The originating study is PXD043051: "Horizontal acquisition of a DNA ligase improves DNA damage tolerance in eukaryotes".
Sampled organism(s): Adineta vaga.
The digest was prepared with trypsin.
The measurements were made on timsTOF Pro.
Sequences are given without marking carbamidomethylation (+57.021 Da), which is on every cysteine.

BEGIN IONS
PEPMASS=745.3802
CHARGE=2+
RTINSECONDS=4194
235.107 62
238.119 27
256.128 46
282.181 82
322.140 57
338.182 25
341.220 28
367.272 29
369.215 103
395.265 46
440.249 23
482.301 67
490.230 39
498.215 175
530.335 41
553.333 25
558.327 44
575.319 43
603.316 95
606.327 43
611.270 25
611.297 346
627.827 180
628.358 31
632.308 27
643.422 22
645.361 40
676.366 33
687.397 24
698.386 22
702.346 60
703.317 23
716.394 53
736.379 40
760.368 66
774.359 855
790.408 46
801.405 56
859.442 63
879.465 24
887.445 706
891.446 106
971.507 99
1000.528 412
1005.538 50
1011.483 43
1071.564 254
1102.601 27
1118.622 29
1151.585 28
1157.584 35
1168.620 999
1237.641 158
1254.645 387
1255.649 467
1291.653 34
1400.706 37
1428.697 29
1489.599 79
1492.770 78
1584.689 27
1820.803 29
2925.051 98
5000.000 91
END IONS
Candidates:
  AYSPALLYLCYR (99%)
Modifications: only the fixed ones
Elemental formula: C70H104N16O18S
Monoisotopic mass: 1488.7435 Da
Matched intensity: 71%
Backbone bonds with an ion: 9 of 11
Protein: Ubiquitin-like domain-containing protein (XAT740_LOCUS16118, A0A814L2U5)
Residues the ladder does not order: A1-Y2, Y11-R12
Peak annotations: 235.107 b(2); 238.119 int SPA-H2O; 256.128 int SPA; 282.181 int PAL; 322.140 b(3); 338.182 y(2); 369.215 int SPAL; 395.265 int PALL; 490.230 b(5); 498.215 y(3); 558.327 int PALLY; 575.319 a(6); 603.316 b(6); 611.297 y(4); 698.386 b(7)-H2O; 716.394 b(7); 736.379 parent-H2O(2+); 774.359 y(5); 879.465 b(8); 887.445 y(6); 1000.528 y(7); 1071.564 y(8); 1151.585 y(9)-NH3; 1168.620 y(9); 1237.641 y(10)-H2O; 1255.649 y(10); 1400.706 y(11)-H2O